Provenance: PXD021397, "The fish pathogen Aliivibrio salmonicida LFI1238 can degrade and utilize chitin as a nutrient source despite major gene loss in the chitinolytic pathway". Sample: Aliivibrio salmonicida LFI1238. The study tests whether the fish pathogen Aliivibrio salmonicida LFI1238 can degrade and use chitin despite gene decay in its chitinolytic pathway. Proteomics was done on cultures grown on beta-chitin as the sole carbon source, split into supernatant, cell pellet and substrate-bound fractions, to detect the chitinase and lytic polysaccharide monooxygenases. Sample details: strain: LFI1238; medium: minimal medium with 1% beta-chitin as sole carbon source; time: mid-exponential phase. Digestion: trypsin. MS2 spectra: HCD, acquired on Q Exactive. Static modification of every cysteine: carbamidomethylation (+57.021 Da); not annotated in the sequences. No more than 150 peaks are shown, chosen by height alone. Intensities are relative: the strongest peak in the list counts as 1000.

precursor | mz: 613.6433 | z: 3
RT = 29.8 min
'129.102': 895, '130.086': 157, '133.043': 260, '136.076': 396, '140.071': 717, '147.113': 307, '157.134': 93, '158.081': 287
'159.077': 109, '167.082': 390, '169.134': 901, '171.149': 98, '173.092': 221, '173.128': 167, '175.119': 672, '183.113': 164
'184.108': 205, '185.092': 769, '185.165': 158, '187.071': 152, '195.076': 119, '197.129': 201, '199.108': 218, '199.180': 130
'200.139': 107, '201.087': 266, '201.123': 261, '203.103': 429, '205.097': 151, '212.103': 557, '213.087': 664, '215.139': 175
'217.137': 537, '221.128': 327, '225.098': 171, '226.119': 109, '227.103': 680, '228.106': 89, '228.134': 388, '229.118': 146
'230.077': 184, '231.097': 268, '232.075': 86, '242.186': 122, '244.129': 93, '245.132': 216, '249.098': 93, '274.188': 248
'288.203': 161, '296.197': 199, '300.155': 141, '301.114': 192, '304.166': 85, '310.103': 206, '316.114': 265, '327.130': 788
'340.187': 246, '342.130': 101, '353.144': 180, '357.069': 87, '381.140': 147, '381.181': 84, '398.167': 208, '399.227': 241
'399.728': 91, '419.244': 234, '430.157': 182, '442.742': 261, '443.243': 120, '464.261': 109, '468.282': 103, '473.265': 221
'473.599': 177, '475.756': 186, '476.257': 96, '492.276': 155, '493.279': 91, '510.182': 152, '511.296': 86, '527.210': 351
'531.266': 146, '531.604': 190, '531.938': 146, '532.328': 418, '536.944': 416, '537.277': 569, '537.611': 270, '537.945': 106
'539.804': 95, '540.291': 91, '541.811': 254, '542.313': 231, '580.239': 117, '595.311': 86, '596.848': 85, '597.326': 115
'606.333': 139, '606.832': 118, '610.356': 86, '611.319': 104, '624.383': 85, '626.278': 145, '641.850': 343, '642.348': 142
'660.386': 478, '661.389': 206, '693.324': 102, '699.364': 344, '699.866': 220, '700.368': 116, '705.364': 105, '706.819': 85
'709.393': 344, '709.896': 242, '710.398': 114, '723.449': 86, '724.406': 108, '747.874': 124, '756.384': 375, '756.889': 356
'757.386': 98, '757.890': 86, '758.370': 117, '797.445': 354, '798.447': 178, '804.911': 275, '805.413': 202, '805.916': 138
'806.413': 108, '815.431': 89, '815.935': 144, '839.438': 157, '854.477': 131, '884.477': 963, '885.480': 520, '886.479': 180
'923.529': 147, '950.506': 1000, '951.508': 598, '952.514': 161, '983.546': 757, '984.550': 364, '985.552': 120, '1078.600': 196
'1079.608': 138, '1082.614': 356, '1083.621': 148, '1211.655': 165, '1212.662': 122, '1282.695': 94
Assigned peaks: 175.119 = y1 | 203.103 = a2 | 213.087 = b2-H2O | 231.097 = b2 | 288.203 = y2 | 300.155 = a3 | 301.114 = int(NDA) | 316.114 = int(DAE) | 327.130 = int(PND) | 398.167 = int(PNDA) | 399.227 = y6++ | 399.728 = y6++ isotope | 419.244 = y3 | 430.157 = int(NDAE) | 442.742 = y7++ | 443.243 = y7++ isotope | 492.276 = y8++ | 527.210 = int(PNDAE) | 532.328 = y4 | 536.944 = y14+++ | 537.277 = y14+++ isotope | 537.611 = y14+++ 2nd isotope | 537.945 = y14+++ 3rd isotope | 541.811 = y9++ | 542.313 = y9++ isotope | 597.326 = y10-H2O++ | 606.333 = y10++ | 606.832 = y10++ isotope | 626.278 = int(PNDAEV) | 641.850 = y11++ | 642.348 = y11++ isotope | 660.386 = y5 | 661.389 = y5 isotope | 699.364 = y12++ | 699.866 = y12++ isotope | 700.368 = y12++ 2nd isotope | 747.874 = y13-NH3++ | 756.384 = y13++ | 756.889 = y13++ isotope | 757.386 = y13++ 2nd isotope | 757.890 = y13++ 3rd isotope | 797.445 = y6 | 798.447 = y6 isotope | 804.911 = y14++ | 805.413 = y14++ isotope | 805.916 = y14++ 2nd isotope | 806.413 = y14++ 3rd isotope | 884.477 = y7 | 885.480 = y7 isotope | 886.479 = y7 2nd isotope | 983.546 = y8 | 984.550 = y8 isotope | 985.552 = y8 2nd isotope | 1082.614 = y9 | 1083.621 = y9 isotope | 1211.655 = y10 | 1212.662 = y10 isotope | 1282.695 = y11
Matches: {"ETPNDAEVVSHQLMLR": 0.99}
Mods: none; Calculated mass: 1837.8992 Da; Precursor mass error: +4.8 ppm; Matched intensity: 45%; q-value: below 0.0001; Source protein: Proline--tRNA ligase (proS, B6EHZ8); Location: 13-28; Protein's organism: Aliivibrio salmonicida